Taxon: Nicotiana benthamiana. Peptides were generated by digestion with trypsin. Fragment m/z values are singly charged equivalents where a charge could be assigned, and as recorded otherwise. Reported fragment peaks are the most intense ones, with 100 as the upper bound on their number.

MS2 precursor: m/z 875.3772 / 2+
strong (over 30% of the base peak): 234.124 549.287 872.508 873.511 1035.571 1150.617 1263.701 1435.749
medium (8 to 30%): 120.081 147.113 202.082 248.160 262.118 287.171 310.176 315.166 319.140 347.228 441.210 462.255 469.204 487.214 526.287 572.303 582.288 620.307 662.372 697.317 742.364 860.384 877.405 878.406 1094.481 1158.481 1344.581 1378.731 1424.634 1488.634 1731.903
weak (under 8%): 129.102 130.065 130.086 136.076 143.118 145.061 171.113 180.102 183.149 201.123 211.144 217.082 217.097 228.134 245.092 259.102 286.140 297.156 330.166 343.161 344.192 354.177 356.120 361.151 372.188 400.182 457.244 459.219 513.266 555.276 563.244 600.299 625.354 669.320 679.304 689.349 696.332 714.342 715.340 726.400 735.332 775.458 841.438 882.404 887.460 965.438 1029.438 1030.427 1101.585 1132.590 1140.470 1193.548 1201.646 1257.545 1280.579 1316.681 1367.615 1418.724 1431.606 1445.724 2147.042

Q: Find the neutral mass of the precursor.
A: That works out to 1748.740 Da: (m/z − 1.00728) × 2.

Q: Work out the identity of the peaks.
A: 147.113: y1, 310.176: y2, 457.244: y3, 620.307: y4, 735.332: y5, 882.404: y6, 1029.438: y7, 1158.481: y8, 1257.545: y9, 1344.581: y10, 1431.606: y11, 1488.634: y12, 262.118: b2, 319.140: b3, 129.102: y1-H2O, 130.086: y1-NH3, 965.438: y7-CH4SO, 1094.481: y8-CH4SO, 1140.470: y8-H2O, 1193.548: y9-CH4SO, 1280.579: y10-CH4SO, 1367.615: y11-CH4SO, 1424.634: y12-CH4SO, 245.092: b2-NH3, 234.124: a2, 120.081: immonium F, 136.076: immonium Y

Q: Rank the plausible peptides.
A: NFGSSVEM(ox)FDYFYK 99%

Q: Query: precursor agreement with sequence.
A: Theoretical m/z = 875.3769, thus error = +0.4 ppm.

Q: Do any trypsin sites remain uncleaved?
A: No, none.

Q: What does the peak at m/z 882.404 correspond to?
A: The annotation at m/z 882.404 is y6, which stands for the last 6 residues (FDYFYK), charge 1+.

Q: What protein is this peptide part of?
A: Protein DCL, chloroplastic-like (LOC104219718, A0A1U7VQR2, Nicotiana sylvestris), residues 104 to 117; the same sequence is also encoded elsewhere (other genes: 1).